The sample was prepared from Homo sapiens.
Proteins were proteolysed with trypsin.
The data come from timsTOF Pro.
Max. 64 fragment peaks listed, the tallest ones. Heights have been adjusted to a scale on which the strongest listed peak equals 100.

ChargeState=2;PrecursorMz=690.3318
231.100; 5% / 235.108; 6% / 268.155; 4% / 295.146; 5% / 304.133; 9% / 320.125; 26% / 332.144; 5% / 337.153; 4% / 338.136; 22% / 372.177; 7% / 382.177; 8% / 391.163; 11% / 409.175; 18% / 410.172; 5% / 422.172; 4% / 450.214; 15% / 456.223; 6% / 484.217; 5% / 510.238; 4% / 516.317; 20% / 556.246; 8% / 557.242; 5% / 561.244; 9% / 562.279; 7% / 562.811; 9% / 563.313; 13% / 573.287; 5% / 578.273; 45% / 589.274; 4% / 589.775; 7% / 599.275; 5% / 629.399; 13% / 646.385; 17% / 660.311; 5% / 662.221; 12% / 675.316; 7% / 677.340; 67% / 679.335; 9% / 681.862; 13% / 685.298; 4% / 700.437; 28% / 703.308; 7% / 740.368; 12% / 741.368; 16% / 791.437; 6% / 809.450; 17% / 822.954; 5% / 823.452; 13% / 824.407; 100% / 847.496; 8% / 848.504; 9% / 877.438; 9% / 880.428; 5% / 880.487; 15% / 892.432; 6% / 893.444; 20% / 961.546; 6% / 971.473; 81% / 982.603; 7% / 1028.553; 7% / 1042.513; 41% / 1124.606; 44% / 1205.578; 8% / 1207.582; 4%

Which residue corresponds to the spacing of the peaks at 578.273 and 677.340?
Observed difference: 99.067. Matching residue: valine (V). Residue mass: 99.068.

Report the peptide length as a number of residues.
11 residues long.

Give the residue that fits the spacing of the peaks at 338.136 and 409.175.
The step is 71.039; alanine (A) has residue mass 71.037 and matches it.

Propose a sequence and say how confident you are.
SSYAFFVQTC[Propionamide]R, 99%

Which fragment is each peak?
235.108 YA internal; 295.146 FF internal; 320.125 b3-H2O; 332.144 y2-NH3; 338.136 b3; 382.177 YAF internal; 391.163 b4-H2O; 409.175 b4; 450.214 y3; 556.246 b5; 561.244 y4-NH3; 578.273 y4; 660.311 y5-NH3; 675.316 a6; 677.340 y5; 685.298 b6-H2O; 703.308 b6; 824.407 y6; 971.473 y7; 1042.513 y8; 1205.578 y9